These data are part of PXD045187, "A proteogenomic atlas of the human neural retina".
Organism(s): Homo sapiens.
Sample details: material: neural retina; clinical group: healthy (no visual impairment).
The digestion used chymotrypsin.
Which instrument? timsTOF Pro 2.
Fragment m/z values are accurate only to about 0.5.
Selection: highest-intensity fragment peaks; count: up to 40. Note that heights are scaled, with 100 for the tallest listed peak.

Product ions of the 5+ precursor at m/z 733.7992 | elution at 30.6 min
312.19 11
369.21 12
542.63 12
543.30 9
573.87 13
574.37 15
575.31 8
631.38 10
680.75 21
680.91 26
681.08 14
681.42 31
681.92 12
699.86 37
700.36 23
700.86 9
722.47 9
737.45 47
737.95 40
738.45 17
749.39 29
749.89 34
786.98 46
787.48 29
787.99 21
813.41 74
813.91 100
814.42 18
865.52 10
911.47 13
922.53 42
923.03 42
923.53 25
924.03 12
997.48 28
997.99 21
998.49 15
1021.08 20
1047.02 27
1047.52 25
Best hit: LGNRDYIDHVSQVQPVDGVVLVDPDLVKGKKVY
Conf.: fairly high, 90%
Lower-ranked matches: none found
Chemical formula: C165H266N44O50 | Calculated monoisotopic mass: 3663.9624 Da | Intensity explained: 41% | Bonds covered: 10 of 32 | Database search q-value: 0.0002 | Measured neutral mass: 3663.960 Da | Order taken from the database: L1-Q12, P15-V16, D17-G18, L21-V22, P24-V27, K28-Y33
Fragment ions: 573.87 (y10^2), 631.38 (y11^2), 680.75 (y19^3 or y12^2), 699.86 (b12^2), 722.47 (y6), 737.45 (y13^2), 749.39 (b13^2), 786.98 (y14^2), 813.41 (b14^2), 911.47 (b16^2 or b25^3), 922.53 (y17^2), 997.48 (b18^2), 1021.08 (y19^2), 1047.02 (b19^2)